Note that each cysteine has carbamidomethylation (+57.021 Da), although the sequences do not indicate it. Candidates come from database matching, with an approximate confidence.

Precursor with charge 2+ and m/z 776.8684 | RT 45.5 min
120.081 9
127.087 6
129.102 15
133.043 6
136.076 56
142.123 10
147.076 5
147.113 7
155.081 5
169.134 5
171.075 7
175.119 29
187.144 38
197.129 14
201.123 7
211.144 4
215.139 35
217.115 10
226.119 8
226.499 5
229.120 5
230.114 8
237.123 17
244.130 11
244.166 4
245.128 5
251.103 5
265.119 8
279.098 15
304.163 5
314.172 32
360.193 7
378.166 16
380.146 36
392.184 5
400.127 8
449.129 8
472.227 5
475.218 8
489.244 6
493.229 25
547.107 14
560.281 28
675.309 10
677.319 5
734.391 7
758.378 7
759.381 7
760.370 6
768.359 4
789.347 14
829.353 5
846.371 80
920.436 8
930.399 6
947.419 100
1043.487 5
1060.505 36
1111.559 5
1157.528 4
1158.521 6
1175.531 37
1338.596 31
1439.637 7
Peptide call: ITYDLTGNDANAER (prob. 99%)
Mods: none
Mass error: +3.7 ppm
Intensity explained: 72%
Bonds covered: 12 of 13
Observed mass: 1551.722 Da
Residues whose order the peaks leave open: N11-A12
Explained peaks: y1 +R (175.12), y2 +E (304.16), y4 +NA (489.24), y5 +A (560.28), y6 +D (675.31), y7 +N (789.35), y8 +G (846.37), y9 +T (947.42), y10 +L (1060.51), y11 +D (1175.53), y12 +Y (1338.60), y13 +T (1439.64), b2 +IT (215.14), b4 +YD (493.23), y8-NH3 (829.35), y9-NH3 (930.40), y11-H2O (1157.53), b2-H2O (197.13), b3-H2O (360.19), b4-H2O (475.22), a2 (187.14), precursor-NH3++ (768.36), internal-DL-CO (201.12), internal-DL (229.12), internal-TY-CO (237.12), internal-YD-CO (251.10), internal-TY (265.12), internal-YD (279.10), internal-TYD (380.15), internal-YDL (392.18), Imm-Y (136.08)

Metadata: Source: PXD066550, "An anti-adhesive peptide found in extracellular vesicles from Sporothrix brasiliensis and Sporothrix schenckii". The sample was obtained from Sporothrix sp. Protein cleavage by trypsin. MS/MS on Orbitrap Exploris 480, fragmentation by HCD.